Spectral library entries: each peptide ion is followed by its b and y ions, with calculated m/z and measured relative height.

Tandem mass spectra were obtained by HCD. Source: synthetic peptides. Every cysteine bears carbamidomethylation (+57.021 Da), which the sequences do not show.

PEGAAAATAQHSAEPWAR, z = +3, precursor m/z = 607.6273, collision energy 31
175.119 14 y1
227.103 63 b2
246.156 4 y2
284.124 28 b3
355.161 24 b4
426.198 14 b5
432.235 1 y3
477.233 27 y8++
497.235 10 b6
503.241 9 b11++
529.288 57 y4
541.262 4 y9++
546.757 7 b12++
568.273 9 b7
576.781 10 y10++
582.276 2 b13++
627.305 19 y11++
646.797 6 b14++
658.331 12 y5
662.823 24 y12++
669.320 5 b8
695.323 2 b15++
698.342 35 y13++
729.368 28 y6
733.860 38 y14++
740.357 4 b9
769.379 11 y15++
797.890 100 y16++
816.400 56 y7
862.411 46 y17++
868.416 8 b10
953.459 34 y8
1081.517 13 y9
1152.554 9 y10
1253.602 9 y11
1324.639 6 y12
1395.676 2 y13

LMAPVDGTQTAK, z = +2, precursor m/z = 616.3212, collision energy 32
147.113 10 y1
218.150 4 y2
245.132 82 b2
316.169 13 b3
319.198 6 y3
410.214 2 y8++
447.256 5 y4
458.740 99 y9++
494.259 20 y10++
548.304 4 y5
605.325 28 y6
720.352 69 y7
819.421 38 y8
916.473 100 y9
987.511 51 y10
1014.492 2 b10
1118.551 4 y11

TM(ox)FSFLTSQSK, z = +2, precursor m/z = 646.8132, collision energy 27
147.113 3 y1
234.145 8 y2
249.090 53 b2
362.203 3 y3
396.159 13 b3
449.235 16 y4
449.237 16 y8++
483.191 8 b4
522.772 2 y9++
550.283 27 y5
596.289 7 y10++
630.259 4 b5
663.367 37 y6
743.343 3 b6
810.436 33 y7
844.391 1 b7
897.468 41 y8
1044.536 100 y9
1191.571 1 y10

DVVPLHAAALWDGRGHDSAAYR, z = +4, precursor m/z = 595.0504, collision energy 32
175.119 25 y1
215.103 81 b2
284.148 5 y5++
314.171 11 b3
409.219 6 y3
411.224 10 b4
464.213 8 y12+++
480.257 8 y4
516.752 16 y9++
545.263 53 y10++
567.289 26 y5
602.776 25 y11++
618.631 69 y17+++
656.326 20 y18+++
656.994 6 b19+++
673.349 8 b13++
688.677 100 y19+++
695.816 32 y12++
721.700 55 y20+++
752.358 17 y13++
787.877 20 y14++
823.395 26 y15++
858.914 49 y16++
874.478 9 b9
927.443 18 y17++

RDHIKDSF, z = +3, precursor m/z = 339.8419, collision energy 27
166.086 68 y1
205.101 42 b3++
253.118 6 y2
261.643 4 b4++
272.135 46 b2
305.166 2 y5++
325.690 20 b5++
368.145 2 y3
373.695 2 y6++
383.204 40 b6++
409.194 100 b3
426.720 50 b7++
496.240 30 y4
522.278 46 b4
609.324 14 y5
650.373 8 b5

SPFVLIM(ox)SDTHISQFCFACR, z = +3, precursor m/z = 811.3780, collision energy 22
175.119 8 y1
185.092 8 b2
332.160 24 b3
431.229 32 b4
544.313 34 b5
553.255 11 y4
622.803 8 b11++
679.345 11 b12++
713.821 12 y11++
814.851 11 y13++
888.369 62 y14++
944.911 82 y15++
1001.453 100 y16++
1049.492 9 b18++
1050.987 41 y17++
1075.445 26 y8
1124.521 23 y18++

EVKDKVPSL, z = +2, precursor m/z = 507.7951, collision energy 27
132.102 5 y1
219.134 11 y2
229.118 9 b2
316.187 100 y3
357.213 1 b3
393.740 42 y7++
398.732 4 b7++
415.255 7 y4
442.248 21 b8++
443.274 29 y8++
472.240 2 b4
543.350 6 y5
600.335 6 b5
658.377 24 y6
699.404 32 b6
786.472 34 y7
796.456 1 b7
883.488 4 b8

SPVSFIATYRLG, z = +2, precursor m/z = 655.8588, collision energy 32
185.092 31 b2
189.123 1 y2
284.160 24 b3
345.224 3 y3
371.193 13 b4
508.288 7 y4
518.261 7 b5
561.801 2 b10++
609.336 20 y5
612.343 4 y11++
631.345 4 b6
680.373 64 y6
702.382 1 b7
793.457 52 y7
940.525 40 y8
1027.557 100 y9
1122.594 1 b10
1126.625 26 y10
1223.678 1 y11